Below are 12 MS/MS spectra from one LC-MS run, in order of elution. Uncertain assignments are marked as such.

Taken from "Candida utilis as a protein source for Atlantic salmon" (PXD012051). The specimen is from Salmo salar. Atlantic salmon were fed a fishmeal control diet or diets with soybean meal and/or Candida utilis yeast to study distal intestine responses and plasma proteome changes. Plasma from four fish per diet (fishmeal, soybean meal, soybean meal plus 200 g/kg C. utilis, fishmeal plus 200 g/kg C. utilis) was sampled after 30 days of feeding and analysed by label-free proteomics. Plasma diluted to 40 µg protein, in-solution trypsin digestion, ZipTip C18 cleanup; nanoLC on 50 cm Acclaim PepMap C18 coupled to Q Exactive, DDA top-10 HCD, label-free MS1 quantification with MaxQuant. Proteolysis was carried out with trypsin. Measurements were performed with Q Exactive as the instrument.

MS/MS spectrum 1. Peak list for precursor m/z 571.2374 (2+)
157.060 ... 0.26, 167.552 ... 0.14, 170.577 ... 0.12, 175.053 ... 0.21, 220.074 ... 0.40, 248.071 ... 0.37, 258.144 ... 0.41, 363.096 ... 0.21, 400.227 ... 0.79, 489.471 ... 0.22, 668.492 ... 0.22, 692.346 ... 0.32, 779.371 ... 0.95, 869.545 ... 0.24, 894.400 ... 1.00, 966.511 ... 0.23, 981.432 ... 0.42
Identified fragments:
a(2)	220.074
b(2)	248.071
y(2)-H2O	258.144
b(3)	363.096
y(6)	692.346
y(7)	779.371
y(8)	894.400
y(9)	981.432
Best candidate: C[Carbamidomethyl]SDSTSDLEK, probable, 90%
Modifications: carbamidomethylation on C1
Elemental formula: C43H72N12O22S
Calculated monoisotopic mass: 1140.4605 Da
Intensity explained: 63%

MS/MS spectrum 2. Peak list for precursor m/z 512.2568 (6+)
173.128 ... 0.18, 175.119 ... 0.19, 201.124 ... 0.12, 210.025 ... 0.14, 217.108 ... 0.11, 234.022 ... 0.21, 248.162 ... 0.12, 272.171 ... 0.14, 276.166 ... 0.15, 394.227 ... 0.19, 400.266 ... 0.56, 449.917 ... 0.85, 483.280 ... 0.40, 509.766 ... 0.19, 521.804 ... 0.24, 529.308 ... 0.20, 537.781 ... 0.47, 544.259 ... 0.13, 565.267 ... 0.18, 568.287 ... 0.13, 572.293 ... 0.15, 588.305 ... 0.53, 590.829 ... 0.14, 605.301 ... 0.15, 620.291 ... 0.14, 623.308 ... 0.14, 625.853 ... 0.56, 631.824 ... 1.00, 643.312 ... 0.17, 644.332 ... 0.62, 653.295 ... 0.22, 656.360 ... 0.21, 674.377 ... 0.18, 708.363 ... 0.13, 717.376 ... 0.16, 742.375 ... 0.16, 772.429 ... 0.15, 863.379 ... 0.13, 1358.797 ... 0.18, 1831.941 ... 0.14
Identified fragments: none
Best candidate: no reliable match

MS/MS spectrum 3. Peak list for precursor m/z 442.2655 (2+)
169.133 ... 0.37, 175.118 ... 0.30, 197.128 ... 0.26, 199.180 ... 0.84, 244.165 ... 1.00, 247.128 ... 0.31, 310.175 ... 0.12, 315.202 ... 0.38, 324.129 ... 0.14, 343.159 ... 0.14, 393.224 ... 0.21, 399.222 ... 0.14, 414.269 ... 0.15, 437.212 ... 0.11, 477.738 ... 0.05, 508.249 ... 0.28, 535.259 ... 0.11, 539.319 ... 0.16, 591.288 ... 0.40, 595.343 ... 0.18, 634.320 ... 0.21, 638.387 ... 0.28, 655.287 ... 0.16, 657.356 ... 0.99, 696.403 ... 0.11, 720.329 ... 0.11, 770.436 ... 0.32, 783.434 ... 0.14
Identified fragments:
a(2)	199.180
y(2)	244.165
y(3)	315.202
internal-GGEV	343.159
y(4)	414.269
y(7)	657.356
y(8)	770.436
Best candidate: ILGGEVAPK, probable, 90%
Modifications: none
Elemental formula: C40H70N10O12
Calculated monoisotopic mass: 882.5175 Da
Intensity explained: 48%
Protein's organism: Salmo salar

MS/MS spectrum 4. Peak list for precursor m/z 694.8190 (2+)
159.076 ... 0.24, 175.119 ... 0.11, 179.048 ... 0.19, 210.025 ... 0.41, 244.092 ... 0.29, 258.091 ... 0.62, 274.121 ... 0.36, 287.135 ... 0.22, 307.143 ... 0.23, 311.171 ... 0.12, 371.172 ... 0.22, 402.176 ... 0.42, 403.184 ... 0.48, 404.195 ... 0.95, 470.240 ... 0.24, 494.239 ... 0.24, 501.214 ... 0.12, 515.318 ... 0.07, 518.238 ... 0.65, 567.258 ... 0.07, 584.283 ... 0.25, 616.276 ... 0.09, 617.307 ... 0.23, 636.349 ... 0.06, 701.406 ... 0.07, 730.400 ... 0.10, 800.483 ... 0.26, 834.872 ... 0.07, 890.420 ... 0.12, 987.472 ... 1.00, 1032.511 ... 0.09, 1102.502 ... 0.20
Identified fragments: none
Best candidate: none found

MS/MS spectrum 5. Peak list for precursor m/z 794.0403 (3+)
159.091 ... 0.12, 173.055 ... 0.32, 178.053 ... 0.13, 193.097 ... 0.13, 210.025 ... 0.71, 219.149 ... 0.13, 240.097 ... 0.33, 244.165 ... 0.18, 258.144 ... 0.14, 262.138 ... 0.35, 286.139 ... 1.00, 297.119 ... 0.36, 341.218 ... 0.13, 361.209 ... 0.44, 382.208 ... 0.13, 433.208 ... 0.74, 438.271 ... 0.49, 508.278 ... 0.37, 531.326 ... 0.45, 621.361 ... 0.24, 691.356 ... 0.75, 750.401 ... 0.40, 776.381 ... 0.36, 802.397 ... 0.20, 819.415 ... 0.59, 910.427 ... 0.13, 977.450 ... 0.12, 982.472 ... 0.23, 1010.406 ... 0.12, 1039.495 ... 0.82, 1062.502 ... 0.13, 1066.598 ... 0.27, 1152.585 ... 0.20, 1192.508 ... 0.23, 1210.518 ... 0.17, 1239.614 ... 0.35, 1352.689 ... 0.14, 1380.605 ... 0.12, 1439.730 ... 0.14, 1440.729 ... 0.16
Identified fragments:
b(2)-H2O	240.097
internal-SLG	258.144
b(3)-H2O	297.119
y(5)	531.326
y(6)	691.356
y(7)-NH3	802.397
y(7)	819.415
y(8)	982.472
b(9)-H2O	1010.406
y(9)	1039.495
y(10)	1152.585
b(11)-H2O	1210.518
y(11)	1239.614
y(12)	1352.689
b(13)-H2O	1380.605
y(13)	1439.730
y(13) 13C	1440.729
Best candidate: EQGLTC[Carbamidomethyl]DHSLSLGYQC[Carbamidomethyl]GLVSR, probable, 90%
Modifications: carbamidomethylation on C6 and carbamidomethylation on C16
Elemental formula: C98H158N30O35S2
Calculated monoisotopic mass: 2379.0947 Da
Intensity explained: 42%

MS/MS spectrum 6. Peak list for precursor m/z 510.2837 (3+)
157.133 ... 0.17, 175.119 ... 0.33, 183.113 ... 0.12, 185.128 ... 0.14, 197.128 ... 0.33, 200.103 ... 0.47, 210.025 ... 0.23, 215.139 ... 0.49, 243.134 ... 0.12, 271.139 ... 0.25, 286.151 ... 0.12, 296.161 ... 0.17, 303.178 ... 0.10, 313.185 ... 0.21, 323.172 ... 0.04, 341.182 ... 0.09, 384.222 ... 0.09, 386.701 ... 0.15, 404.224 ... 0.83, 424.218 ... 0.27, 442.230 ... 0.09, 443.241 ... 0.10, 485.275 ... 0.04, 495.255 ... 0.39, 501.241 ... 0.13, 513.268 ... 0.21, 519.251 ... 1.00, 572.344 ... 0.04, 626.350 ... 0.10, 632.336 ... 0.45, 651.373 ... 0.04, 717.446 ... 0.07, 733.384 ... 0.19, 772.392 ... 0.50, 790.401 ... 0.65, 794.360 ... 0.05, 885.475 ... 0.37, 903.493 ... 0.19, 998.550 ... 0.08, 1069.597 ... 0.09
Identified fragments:
internal-IA-CO	157.133
y(1)	175.119
internal-IA	185.128
internal-AQ	200.103
a(2)	215.139
b(2)	243.134
internal-AQA	271.139
y(2)-NH3	286.151
b(3)-H2O	296.161
y(2)	303.178
internal-IAQ	313.185
internal-IAQA	384.222
y(7)-H2O^2	386.701
y(3)	404.224
b(4)-H2O	424.218
b(4)	442.230
y(8)-H2O^2	443.241
a(5)	485.275
b(5)-H2O	495.255
y(4)-H2O	501.241
b(5)	513.268
y(4)	519.251
b(6)	626.350
y(5)	632.336
y(6)	733.384
y(7)-H2O	772.392
y(7)	790.401
y(8)-H2O	885.475
y(8)	903.493
y(10)-H2O	1069.597
Best candidate: EIAQALLGTLDTQR, secure, 99%
Modifications: none
Elemental formula: C65H113N19O23
Calculated monoisotopic mass: 1527.8257 Da
Intensity explained: 88%
Protein's organism: Salmo salar

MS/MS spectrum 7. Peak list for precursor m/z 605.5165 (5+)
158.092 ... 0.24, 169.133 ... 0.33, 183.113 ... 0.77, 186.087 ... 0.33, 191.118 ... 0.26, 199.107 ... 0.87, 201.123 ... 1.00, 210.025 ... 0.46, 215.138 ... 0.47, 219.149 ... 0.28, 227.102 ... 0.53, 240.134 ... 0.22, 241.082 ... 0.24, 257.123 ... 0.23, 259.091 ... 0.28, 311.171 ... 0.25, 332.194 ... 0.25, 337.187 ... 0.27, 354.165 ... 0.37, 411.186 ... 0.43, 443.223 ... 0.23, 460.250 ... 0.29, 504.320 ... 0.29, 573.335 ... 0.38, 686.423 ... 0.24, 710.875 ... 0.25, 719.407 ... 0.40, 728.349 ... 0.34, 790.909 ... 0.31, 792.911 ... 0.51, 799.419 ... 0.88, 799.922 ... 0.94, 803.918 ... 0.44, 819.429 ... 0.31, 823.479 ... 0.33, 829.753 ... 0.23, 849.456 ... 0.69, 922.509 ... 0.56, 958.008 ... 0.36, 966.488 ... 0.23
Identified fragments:
b(2)-H2O	241.082
internal-NAA	257.123
b(2)	259.091
internal-PVN	311.171
y(3)	332.194
b(3)-H2O	354.165
b(4)-H2O	411.186
y(4)-NH3	443.223
y(4)	460.250
y(5)	573.335
y(6)	686.423
y(13)^2	719.407
b(7)	728.349
y(14)-NH3^2	790.909
y(14)^2	799.419
y(14)^2 13C	799.922
y(7)	823.479
y(16)^2	922.509
y(17)^2	958.008
Best candidate: EELGIEGPVNAAFVC[Carbamidomethyl]AGHHIVHIIQGQK, probable, 90%
Modifications: carbamidomethylation on C15
Elemental formula: C134H211N39O39S
Calculated monoisotopic mass: 3022.5447 Da
Intensity explained: 45%
Protein's organism: Salmo salar

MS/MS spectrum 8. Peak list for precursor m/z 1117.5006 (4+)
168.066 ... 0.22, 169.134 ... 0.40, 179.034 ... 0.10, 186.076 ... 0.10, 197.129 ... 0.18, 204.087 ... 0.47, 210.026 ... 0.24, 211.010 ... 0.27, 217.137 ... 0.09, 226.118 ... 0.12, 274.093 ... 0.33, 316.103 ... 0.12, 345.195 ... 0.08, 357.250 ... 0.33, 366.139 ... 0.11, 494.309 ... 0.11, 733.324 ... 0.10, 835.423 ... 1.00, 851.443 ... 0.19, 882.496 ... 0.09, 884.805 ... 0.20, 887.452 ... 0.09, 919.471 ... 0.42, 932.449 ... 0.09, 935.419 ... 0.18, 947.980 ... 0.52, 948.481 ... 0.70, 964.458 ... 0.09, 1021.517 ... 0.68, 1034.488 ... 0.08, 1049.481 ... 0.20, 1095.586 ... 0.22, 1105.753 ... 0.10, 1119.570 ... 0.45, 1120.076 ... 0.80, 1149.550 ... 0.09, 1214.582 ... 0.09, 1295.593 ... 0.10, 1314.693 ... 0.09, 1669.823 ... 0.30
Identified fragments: none
Best candidate: no confident match

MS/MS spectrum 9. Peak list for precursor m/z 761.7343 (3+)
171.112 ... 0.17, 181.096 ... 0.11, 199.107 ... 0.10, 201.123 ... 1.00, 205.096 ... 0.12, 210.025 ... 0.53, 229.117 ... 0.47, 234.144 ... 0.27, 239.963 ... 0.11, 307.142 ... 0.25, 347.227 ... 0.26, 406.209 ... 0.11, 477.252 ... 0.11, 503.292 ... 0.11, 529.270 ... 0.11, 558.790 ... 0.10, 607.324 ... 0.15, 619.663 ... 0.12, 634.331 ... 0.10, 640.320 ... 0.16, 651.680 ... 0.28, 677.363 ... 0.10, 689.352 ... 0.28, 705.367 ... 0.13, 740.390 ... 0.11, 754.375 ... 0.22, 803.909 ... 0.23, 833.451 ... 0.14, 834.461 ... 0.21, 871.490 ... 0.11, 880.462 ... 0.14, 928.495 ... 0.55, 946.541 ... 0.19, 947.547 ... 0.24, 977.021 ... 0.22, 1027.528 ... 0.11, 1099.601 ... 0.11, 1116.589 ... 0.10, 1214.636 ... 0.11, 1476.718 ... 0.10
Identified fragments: none
Best candidate: no reliable match

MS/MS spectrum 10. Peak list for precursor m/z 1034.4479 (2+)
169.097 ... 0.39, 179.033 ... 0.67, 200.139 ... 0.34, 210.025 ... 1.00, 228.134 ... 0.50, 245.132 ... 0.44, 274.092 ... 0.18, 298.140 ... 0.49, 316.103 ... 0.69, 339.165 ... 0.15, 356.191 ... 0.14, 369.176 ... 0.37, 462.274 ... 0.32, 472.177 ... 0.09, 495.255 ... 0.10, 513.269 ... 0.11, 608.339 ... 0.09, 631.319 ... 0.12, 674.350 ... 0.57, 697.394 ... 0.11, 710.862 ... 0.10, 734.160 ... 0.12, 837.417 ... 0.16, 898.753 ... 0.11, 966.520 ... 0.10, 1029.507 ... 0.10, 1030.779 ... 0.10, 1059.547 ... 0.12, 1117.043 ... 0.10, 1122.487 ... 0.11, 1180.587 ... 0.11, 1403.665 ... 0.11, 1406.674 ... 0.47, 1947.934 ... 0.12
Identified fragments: none
Best candidate: unknown

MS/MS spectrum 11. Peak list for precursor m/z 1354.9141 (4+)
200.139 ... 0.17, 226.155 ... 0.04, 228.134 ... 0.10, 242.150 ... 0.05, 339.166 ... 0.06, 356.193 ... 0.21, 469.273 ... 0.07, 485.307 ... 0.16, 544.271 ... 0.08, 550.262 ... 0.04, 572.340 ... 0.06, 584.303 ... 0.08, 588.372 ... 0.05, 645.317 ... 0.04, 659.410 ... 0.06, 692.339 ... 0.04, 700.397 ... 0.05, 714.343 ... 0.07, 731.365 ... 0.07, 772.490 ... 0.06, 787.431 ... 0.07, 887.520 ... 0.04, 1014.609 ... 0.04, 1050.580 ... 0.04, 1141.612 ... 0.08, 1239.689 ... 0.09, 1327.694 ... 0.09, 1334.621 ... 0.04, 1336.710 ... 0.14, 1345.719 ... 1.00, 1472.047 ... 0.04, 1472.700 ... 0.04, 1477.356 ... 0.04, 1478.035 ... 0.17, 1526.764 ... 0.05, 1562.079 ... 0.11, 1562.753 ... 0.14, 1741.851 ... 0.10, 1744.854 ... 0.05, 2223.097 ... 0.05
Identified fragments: none
Best candidate: no reliable match

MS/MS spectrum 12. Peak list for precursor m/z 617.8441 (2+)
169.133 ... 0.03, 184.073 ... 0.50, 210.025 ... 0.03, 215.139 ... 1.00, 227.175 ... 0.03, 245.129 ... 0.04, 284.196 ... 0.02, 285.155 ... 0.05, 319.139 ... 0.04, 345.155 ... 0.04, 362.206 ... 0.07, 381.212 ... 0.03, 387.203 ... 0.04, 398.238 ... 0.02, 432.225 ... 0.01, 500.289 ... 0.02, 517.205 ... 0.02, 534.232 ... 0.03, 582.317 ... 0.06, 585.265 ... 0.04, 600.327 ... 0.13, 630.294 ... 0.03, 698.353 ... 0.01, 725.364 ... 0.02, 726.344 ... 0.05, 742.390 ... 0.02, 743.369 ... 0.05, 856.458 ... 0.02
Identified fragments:
y(2)	215.139
internal-IL	227.175
internal-FP	245.129
internal-GIL	284.196
internal-NGI	285.155
internal-FNG	319.139
b(3)-H2O	345.155
y(3)	362.206
internal-NGIL	398.238
internal-FNGI	432.225
b(5)-NH3	517.205
b(5)	534.232
b(6)-NH3	630.294
b(7)-H2O	742.390
b(7)-NH3	743.369
b(8)-NH3	856.458
Best candidate: NTFNGILLFPV, probable, 90%
Modifications: none
Elemental formula: C60H91N13O15
Calculated monoisotopic mass: 1233.6758 Da
Intensity explained: 61%
Protein's organism: Salmo salar